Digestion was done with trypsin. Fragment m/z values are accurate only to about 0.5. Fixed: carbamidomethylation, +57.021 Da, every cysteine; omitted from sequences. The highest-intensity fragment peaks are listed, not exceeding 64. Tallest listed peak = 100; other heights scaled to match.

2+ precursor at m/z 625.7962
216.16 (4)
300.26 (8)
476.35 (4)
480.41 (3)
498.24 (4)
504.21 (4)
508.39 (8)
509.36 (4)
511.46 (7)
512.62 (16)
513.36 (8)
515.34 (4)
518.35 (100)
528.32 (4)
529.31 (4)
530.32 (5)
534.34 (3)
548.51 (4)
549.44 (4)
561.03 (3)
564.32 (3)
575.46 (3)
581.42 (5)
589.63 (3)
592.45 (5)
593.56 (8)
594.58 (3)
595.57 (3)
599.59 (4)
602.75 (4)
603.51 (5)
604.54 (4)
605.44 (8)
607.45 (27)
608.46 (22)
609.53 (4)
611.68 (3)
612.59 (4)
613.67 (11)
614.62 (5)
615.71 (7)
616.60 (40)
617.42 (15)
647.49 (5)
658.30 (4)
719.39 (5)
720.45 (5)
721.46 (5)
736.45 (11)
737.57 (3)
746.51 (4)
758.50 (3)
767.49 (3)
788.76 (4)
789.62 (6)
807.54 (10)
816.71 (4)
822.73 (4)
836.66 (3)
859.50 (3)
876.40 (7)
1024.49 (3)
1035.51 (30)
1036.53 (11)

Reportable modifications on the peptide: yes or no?
Nope.

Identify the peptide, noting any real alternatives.
* TNPMAMETISR: confident

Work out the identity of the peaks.
m/z 476.35: y4
m/z 605.44: y5
m/z 736.45: y6
m/z 807.54: y7
m/z 1035.51: y9
m/z 518.35: y9^2
m/z 216.16: b2
m/z 515.34: b5
m/z 876.40: b8
m/z 719.39: y6-NH3
m/z 498.24: b5-NH3
m/z 859.50: b8-NH3
m/z 616.60: p-H2O^2
m/z 737.57: y6 13C
m/z 1036.53: y9 13C

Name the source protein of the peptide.
phosphoenolpyruvate carboxykinase (GTP) (A0A8W8KGD5), residues 379 to 389 (not unique: other genes encoding it, 3).

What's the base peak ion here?
m/z 518.35 represents y9^2, namely the last 9 residues (PMAMETISR), charge 2+.

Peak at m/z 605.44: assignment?
That's y5 at m/z 605.44, in other words the last 5 residues (ETISR), charge 1+.